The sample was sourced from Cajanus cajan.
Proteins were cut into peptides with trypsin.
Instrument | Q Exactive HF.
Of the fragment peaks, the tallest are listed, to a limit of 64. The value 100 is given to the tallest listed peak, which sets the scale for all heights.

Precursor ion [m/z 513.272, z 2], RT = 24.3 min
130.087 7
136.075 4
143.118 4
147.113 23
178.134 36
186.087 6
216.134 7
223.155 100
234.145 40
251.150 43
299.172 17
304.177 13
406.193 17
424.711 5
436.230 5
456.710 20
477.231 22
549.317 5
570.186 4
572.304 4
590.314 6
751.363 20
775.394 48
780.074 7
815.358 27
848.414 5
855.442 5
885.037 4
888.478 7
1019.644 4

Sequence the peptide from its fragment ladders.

The precursor at m/z 513.272, charge 2+, has a neutral mass of 1024.529 Da.

Series: y; read from: C-terminus; start: water plus a proton (19.018):
y1 147.113: +128.095 = K
y2 234.145: +87.032 = S
y4 406.193: +172.048 = a gap, perhaps D + G
y5 477.231: +71.038 = A
y6 590.314: +113.083 = L/I
y8 775.394: +185.080 = a gap, perhaps A + N, or G + Q
y9 888.478: +113.084 = L/I
Intact peptide (MH+) less the final y ion: 137.06 = H

b-ion series, N-terminus onward, starting at 1.007 (a proton):
b2 251.150: +250.143 = a gap, perhaps H + L/I
b4 436.230: +185.080 = a gap, perhaps A + N, or G + Q
b5 549.317: +113.087 = L/I

The steps fix HL{185.080}LA{172.048}SK, where a mass stands for residues that they leave open. Any L could be I.

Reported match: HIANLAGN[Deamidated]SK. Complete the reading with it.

185.080: AN, 185.080 by calculation
172.048: GN[Deamidated], 172.048 by calculation
Calculated mass 1024.530 Da; observed 1024.529 Da.

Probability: 0.99
Matched peaks: y_1-NH3 at 130.087, y_1 at 147.113, int AN at 186.087, y_2-H2O at 216.134, a_2 at 223.155, y_2 at 234.145, b_2 at 251.150, int IAN at 299.172, b_3-H2O at 304.177, y_4 at 406.193, b_4 at 436.230, y_5 at 477.231, b_5 at 549.317, y_6-H2O at 572.304, y_6 at 590.314, y_8 at 775.394, y_9 at 888.478